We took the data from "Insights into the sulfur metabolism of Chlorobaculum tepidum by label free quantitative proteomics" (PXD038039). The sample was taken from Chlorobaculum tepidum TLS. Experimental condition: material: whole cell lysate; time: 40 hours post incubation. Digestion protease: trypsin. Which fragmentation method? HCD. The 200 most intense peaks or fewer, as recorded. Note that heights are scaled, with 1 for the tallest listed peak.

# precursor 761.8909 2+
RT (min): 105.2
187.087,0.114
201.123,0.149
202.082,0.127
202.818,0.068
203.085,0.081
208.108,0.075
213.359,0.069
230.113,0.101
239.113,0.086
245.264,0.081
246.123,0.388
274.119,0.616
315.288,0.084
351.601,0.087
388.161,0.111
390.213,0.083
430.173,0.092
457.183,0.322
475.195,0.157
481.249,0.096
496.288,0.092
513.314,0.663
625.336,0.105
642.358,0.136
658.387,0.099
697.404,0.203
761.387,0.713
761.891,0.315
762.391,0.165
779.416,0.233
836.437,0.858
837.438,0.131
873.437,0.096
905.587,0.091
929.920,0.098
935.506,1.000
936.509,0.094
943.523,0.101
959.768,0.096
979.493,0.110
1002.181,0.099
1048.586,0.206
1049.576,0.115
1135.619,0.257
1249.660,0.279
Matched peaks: y4 513.314; y5 642.358; y6 779.416; y6^2+ 390.213; y7 836.437; y8 935.506; y9 1048.586; y10 1135.619; y11 1249.660; y11^2+ 625.336; b2 274.119; b3 388.161; b4 475.195; y4-17 496.288; b4-18 457.183; a2 246.123; parent^2+ 761.891; internal-SI 201.123; internal-NS 202.082; parent^2+ isotope 762.391; y7 isotope 837.438; y8 isotope 936.509
Likeliest peptide: SWNSIVGHEPQLR, high
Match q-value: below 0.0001